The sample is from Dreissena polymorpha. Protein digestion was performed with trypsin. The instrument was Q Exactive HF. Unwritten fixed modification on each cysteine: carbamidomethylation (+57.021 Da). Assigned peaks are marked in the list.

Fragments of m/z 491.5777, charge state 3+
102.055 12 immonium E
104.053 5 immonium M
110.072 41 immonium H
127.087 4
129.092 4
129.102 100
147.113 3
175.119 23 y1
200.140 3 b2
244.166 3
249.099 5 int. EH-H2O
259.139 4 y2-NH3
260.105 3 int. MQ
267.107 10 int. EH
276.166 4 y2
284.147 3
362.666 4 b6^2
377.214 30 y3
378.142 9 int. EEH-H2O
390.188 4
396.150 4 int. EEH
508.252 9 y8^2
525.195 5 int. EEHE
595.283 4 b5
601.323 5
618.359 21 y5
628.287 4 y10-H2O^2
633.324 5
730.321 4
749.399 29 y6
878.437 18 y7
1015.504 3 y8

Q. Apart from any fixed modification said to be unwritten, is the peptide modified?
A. No reportable modification.

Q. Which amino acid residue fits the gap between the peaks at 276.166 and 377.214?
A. Measured gap 101.048 versus residue mass 101.048: a match to threonine (T).

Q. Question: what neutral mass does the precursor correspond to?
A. Using (m/z − 1.00728) × 3, the mass is 1471.711 Da.

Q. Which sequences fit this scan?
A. {"AKEEHEMQITTR": 0.98}

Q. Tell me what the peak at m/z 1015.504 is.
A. The peak at m/z 1015.504 is the ion y8, which here means the last 8 residues (HEMQITTR), charge 1+.

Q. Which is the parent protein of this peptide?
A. Eukaryotic translation initiation factor 3 subunit A (DPMN_164992, A0A9D4EW33), residues 739 to 750.

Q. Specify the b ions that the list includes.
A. b2, b5 and b6.

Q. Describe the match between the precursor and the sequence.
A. Using the theoretical m/z of 491.5769, one obtains an error of +1.6 ppm.